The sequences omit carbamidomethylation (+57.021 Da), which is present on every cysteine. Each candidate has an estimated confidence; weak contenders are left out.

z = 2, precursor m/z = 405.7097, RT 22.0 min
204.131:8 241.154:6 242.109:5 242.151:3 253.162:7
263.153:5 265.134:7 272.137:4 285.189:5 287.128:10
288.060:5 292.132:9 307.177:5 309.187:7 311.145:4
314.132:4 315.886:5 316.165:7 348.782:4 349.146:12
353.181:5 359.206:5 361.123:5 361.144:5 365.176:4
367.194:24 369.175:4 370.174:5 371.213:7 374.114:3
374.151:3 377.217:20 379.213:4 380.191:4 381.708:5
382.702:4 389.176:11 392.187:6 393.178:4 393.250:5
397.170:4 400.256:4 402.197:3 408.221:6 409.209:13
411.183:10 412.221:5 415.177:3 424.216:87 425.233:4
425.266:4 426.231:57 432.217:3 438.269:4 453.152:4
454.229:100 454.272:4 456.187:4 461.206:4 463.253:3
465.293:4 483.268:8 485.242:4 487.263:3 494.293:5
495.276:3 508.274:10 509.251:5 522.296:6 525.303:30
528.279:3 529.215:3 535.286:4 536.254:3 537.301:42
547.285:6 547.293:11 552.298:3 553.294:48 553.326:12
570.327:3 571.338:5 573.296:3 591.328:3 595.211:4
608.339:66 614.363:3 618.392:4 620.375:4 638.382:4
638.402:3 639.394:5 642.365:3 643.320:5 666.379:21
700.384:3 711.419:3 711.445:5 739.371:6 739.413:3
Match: AMAIGYGK (0.99)
Molecular formula: C36H59N9O10S; Theoretical neutral mass: 809.4106 Da; Precursor error: -7.0 ppm; Backbone bonds with an ion: 6 of 7; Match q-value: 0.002; Organism: Caulobacter vibrioides; Order not shown by the fragments: G7-K8
Annotated peaks: 424.216 y4; 608.339 y6; 537.301 y5; 367.194 y3; 204.131 y2; 316.165 int(MAI); 739.371 y7

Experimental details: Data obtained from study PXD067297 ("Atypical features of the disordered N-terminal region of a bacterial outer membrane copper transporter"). Taxonomy: Caulobacter vibrioides NA1000. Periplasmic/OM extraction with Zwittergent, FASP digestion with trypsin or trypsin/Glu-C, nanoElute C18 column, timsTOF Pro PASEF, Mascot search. Sample conditions: strain: NA1000; medium: PYE. The protease here was trypsin. The instrument was timsTOF Pro.